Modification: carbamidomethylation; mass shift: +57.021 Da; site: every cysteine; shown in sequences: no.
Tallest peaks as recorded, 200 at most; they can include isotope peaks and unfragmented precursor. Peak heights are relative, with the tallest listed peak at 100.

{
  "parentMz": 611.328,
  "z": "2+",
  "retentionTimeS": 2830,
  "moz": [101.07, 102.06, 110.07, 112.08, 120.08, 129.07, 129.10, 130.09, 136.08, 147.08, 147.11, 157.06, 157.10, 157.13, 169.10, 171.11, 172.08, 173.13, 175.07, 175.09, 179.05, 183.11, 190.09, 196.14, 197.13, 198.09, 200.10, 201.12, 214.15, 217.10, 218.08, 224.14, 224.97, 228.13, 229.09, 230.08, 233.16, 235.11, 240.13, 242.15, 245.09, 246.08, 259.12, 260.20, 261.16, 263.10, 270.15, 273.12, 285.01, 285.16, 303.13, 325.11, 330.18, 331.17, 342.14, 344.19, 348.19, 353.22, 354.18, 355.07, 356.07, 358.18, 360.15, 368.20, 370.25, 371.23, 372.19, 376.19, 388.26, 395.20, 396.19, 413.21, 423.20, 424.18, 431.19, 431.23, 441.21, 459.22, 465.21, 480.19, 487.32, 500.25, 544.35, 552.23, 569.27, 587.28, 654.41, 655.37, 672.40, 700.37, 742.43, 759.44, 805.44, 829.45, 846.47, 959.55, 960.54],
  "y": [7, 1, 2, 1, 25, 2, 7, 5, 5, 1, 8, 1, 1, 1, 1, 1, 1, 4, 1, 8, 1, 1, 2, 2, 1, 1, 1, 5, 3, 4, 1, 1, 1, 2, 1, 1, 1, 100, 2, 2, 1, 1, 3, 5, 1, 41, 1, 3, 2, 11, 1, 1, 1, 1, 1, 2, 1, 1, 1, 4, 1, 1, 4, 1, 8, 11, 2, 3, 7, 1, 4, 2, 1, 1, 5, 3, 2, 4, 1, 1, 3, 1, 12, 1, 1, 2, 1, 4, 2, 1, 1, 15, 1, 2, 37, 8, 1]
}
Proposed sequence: DFLSSQGVQIK, very strong, 99%
Mods: none | Theoretical neutral mass: 1220.6401 Da | Cleavages seen: 8 of 10 | Stretches of unproven order: D1-F2, S5-Q6
Identified fragments: imm. Q 101.07, imm. F 120.08, y1-H2O 129.10, y1-NH3 130.09, SS-CO internal 147.08, y1 147.11, SS-H2O internal 157.06, GV internal 157.10, LS-CO internal 173.13, SS internal 175.07, LS-H2O internal 183.11, LS internal 201.12, QI-CO internal 214.15, VQ internal 228.13, FL-CO internal 233.16, a2 235.11, QI internal 242.15, b2-H2O 245.09, y2 260.20, FL internal 261.16, b2 263.10, SQG internal 273.12, QGV internal 285.16, SSQ internal 303.13, a3 348.19, b3-H2O 358.18, SSQG internal 360.15, y3-H2O 370.25, y3-NH3 371.23, SQGV internal 372.19, b3 376.19, y3 388.26, QGVQ internal 413.21, y4 487.32, y5 544.35, y6-NH3 655.37, y7 759.44, y8-NH3 829.45, y8 846.47, y9 959.55

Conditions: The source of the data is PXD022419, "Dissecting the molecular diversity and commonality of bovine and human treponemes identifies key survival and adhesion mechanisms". Experimental condition: organism: Treponema pedis; material: cell pellet. Cleaved with trypsin. Instrument: Q Exactive.